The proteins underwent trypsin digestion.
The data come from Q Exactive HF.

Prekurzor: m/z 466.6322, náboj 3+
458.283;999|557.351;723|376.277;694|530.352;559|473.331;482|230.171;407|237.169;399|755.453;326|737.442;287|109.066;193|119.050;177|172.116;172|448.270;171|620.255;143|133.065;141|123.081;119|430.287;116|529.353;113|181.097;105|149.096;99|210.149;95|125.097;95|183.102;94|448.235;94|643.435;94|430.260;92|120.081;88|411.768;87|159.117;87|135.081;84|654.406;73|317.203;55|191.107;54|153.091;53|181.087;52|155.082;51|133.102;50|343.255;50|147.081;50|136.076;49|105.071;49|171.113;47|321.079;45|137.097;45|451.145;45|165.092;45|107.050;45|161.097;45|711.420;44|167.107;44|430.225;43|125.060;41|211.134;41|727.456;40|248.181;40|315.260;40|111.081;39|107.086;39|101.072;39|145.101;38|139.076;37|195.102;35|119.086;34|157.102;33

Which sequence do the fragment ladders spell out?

The precursor m/z of 466.6322 at charge 3+ translates to a neutral mass of 1396.875 Da.

y series read C-terminus first; origin at water plus a proton (19.018):
y1 376.277: +357.259 = K(+229.16)
y2 473.331: +97.054 = P
y3 530.352: +57.021 = G
y4 643.435: +113.083 = L/I
Subtract the last y ion from the whole peptide (MH+): 754.45 = an unread stretch

b ions, from the N-terminus, starting at a proton (1.007):
b1 343.255: +342.248 = L/I with the terminal +229.16
b2 458.283: +115.028 = D
b3 557.351: +99.068 = V
b4 654.406: +97.055 = P
b5 755.453: +101.047 = T

Answer: the peptide is (tmt)-IDVPTLGPK(tmt), with calculated mass 1396.870 Da. The mass differences alone cannot distinguish L from I.

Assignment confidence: 99%
Ions assigned:
155.082  int(GP)
171.113  int(LG)
230.171  intact tag
237.169  y2(2+)
315.260  a1
343.255  b1
376.277  y1
430.287  a2
458.283  b2
473.331  y2
529.353  a3
530.352  y3
557.351  b3
643.435  y4
654.406  b4
727.456  y5-NH3
737.442  b5-H2O
755.453  b5